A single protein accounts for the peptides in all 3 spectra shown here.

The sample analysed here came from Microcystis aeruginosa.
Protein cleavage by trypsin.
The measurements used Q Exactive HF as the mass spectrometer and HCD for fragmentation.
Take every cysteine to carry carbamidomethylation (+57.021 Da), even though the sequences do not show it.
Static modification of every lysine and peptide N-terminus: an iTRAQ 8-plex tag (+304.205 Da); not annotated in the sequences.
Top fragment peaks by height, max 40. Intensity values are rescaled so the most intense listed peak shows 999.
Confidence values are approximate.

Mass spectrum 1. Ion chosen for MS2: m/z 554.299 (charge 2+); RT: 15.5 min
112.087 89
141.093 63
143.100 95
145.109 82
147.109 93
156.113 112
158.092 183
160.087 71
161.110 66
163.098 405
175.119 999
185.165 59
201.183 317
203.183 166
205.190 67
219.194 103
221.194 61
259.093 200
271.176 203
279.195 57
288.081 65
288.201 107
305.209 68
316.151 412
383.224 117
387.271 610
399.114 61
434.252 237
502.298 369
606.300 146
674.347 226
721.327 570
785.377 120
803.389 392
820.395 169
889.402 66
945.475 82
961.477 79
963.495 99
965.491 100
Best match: EGN[Deamidated]DVIR
How sure: firm, 99%
Ion assignments: R-NH3 immonium 112.087 | y1-NH3 158.092 | y1 175.119 | y2-NH3 271.176 | internal GN[Deamidated]D 288.081 | y2 288.201 | intact tag 305.209 | y3 387.271 | b1 434.252 | y4 502.298 | b3 606.300 | y6 674.347 | b4 721.327 | b5 820.395

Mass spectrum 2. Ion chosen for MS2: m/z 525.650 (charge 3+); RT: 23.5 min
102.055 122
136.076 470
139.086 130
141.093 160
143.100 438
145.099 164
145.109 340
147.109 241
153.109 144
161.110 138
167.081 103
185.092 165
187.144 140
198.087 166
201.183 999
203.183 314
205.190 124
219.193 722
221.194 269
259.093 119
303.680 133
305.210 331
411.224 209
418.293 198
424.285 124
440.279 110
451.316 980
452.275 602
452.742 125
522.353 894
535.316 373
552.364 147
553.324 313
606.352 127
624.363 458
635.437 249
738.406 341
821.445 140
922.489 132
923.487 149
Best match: FTANTTLAK
How sure: firm, 99%
Ion assignments: intact tag 305.210 | a1 424.285 | y1 451.316 | b1 452.275 | y2 522.353 | b2-H2O 535.316 | b2 553.324 | b3-H2O 606.352 | b3 624.363 | y3 635.437 | b4 738.406 | b5-H2O 821.445 | b6-H2O 922.489 | b6-H2O M+1 923.487

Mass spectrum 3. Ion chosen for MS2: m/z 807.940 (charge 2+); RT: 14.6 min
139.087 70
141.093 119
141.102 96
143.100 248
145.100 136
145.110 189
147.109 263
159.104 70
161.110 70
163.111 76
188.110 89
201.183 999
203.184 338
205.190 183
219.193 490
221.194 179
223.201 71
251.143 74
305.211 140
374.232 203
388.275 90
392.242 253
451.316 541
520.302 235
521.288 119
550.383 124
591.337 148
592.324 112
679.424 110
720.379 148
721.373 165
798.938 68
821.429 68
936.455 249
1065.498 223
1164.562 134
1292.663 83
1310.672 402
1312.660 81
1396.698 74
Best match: SQAETN[Deamidated]EVK
How sure: firm, 99%
Ion assignments: intact tag 305.211 | b1 392.242 | y1 451.316 | b2 520.302 | y2 550.383 | b3 591.337 | y3 679.424 | b4 720.379 | p-H2O 2+ 798.938 | b5 821.429 | b6 936.455 | b7 1065.498 | b8 1164.562

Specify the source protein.
Ribulose bisphosphate carboxylase large chain (cbbL, B0JVL8).

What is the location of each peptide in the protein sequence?
SQAETNEVK (224-232), FTANTTLAK (270-278), EGNDVIR (436-442).

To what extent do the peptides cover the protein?
25 of 471 residues; coverage 5%.